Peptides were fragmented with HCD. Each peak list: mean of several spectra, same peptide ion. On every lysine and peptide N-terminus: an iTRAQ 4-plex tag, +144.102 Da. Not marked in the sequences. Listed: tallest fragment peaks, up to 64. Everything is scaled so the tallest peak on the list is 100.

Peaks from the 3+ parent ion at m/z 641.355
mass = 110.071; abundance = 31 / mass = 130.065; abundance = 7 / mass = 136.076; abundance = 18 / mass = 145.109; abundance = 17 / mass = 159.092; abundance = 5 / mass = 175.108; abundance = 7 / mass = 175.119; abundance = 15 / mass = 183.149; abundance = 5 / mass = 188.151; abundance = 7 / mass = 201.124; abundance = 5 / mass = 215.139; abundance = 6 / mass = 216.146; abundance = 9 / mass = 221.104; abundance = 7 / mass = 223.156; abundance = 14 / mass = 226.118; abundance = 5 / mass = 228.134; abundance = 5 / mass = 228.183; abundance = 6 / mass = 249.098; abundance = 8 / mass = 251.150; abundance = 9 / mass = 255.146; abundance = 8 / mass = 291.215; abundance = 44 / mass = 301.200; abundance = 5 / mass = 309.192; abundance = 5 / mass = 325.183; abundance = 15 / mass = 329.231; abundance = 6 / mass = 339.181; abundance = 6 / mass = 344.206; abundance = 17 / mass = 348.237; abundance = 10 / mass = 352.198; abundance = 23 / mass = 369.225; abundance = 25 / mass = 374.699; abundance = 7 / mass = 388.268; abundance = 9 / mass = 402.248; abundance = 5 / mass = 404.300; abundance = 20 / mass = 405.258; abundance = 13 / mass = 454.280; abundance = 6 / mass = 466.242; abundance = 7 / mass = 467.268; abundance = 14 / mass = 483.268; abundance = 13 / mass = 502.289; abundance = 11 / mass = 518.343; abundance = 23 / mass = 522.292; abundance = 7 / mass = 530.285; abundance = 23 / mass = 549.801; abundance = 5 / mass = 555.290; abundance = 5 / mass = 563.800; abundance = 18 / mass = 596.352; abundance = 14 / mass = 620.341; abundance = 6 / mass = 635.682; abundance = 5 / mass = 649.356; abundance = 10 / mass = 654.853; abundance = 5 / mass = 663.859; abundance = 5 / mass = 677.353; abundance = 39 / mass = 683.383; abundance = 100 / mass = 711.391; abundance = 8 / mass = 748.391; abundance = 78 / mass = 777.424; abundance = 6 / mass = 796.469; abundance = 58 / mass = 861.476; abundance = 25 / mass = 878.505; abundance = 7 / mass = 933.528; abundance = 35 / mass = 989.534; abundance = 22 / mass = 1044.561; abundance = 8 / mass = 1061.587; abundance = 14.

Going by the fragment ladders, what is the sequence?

The 3+ precursor ion, m/z 641.355, has neutral mass 1921.043 Da.

y series, read from the C-terminus, beginning at water plus a proton (19.018):
y1 175.119: +156.101 = R
y3 369.225: +194.106 = a mass that would fit P + P
y4 483.268: +114.043 = N
y5 596.352: +113.084 = L/I
y6 683.383: +87.031 = S
y7 796.469: +113.086 = L/I
y8 933.528: +137.059 = H
y9 1061.587: +128.059 = Q
End of the y ladder to MH+: 860.46 = an unresolved gap

Stepping through the b ions from the N-terminus, beginning from a proton (1.007):
b1 216.146: +215.139 = A with the terminal +144.10
b2 344.206: +128.060 = Q
b3 530.285: +186.079 = W
b4 677.353: +147.068 = F
b5 748.391: +71.038 = A
b6 861.476: +113.085 = L/I
b7 989.534: +128.058 = Q

That gives AQWFALQHLSLN(194.106 Da)R; these steps do not settle the rest. Read L as L or I.

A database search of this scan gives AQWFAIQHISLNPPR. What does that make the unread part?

PP accounts for the 194.106 gap (calc. 194.106).
Whole peptide: calculated 1921.044 Da, measured 1921.043.

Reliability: almost certain
Peaks accounted for:
  110.071 immonium H
  145.109 whole tag
  159.092 immonium W
  175.119 y1
  188.151 a1
  201.124 int IS
  216.146 b1
  223.156 int HI-CO
  228.134 int LN
  251.150 int HI
  255.146 y2-NH3
  325.183 int LNP
  344.206 b2
  352.198 y3-NH3
  369.225 y3
  466.242 y4-NH3
  467.268 y8++
  483.268 y4
  502.289 a3
  522.292 y9-H2O++
  530.285 b3
  555.290 b8-NH3++
  563.800 b8++
  596.352 y5
  620.341 b9++
  635.682 p-NH3+++
  649.356 a4
  654.853 b10-H2O++
  663.859 b10++
  677.353 b4
  683.383 y6
  711.391 b11-H2O++
  748.391 b5
  777.424 b12++
  796.469 y7
  861.476 b6
  933.528 y8
  989.534 b7
  1044.561 y9-NH3
  1061.587 y9